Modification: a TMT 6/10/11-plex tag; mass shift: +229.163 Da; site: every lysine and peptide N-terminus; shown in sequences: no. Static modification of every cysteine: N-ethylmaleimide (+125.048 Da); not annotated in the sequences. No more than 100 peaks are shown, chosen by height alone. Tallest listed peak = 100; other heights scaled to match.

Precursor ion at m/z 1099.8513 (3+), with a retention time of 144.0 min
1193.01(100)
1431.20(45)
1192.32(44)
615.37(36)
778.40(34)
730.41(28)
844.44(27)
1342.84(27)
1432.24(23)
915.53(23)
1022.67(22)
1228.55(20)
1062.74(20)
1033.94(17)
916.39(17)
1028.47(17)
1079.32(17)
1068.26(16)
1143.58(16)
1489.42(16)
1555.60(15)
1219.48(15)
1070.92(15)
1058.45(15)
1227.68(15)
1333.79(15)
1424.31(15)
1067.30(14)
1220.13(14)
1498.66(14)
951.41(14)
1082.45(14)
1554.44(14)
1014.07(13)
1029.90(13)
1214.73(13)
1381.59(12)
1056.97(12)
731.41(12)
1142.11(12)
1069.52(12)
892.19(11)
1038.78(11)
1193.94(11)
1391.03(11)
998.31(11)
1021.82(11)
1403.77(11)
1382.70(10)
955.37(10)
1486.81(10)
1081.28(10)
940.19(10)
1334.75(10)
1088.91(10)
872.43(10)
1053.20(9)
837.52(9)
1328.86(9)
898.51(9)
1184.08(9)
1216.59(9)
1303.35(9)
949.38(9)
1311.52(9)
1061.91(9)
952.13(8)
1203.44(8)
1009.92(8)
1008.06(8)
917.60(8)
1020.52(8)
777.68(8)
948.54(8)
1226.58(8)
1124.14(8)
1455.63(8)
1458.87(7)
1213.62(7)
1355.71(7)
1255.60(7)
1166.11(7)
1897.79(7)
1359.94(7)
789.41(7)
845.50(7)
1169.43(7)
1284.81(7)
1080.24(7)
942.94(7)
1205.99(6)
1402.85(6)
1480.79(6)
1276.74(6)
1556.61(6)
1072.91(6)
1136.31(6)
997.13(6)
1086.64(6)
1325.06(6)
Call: SDFEENGSMDNVCLFLNLANDPTIER
ID confidence: firm
Close rivals: -
Elemental formula: C138[13C]4H218N35[15N]O50S2; Theoretical neutral mass: 3296.5168 Da; Explained intensity: 24%; Bonds covered: 13 of 25; Protein's organism: Mus musculus; Precursor neutral mass: 3296.532 Da; Residues whose order the peaks leave open: S1-E5, G7-M9, D10-N11, L16-N17, P22-R26
Fragment assignments:
1192.32 b18++
615.37 y5
730.41 y6
844.44 y7
915.53 y8
1028.47 y9
1227.68 b19++
951.41 b6
1381.59 b22-H2O++
731.41 y6 isotope
1069.52 b16-H2O++
892.19 b13++
872.43 y14++
837.52 b5
948.54 b14++
1226.58 b9
1455.63 b11
1255.60 y11
845.50 y7 isotope
1284.81 b20++
1402.85 y12

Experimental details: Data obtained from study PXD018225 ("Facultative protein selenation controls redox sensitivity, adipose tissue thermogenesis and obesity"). The sample under study is from Mus musculus. Digestion: trypsin. The peptide ions were fragmented by CID; the mass spectrometer was LTQ Orbitrap Velos. Expect fragment mass errors of up to 0.5 m/z.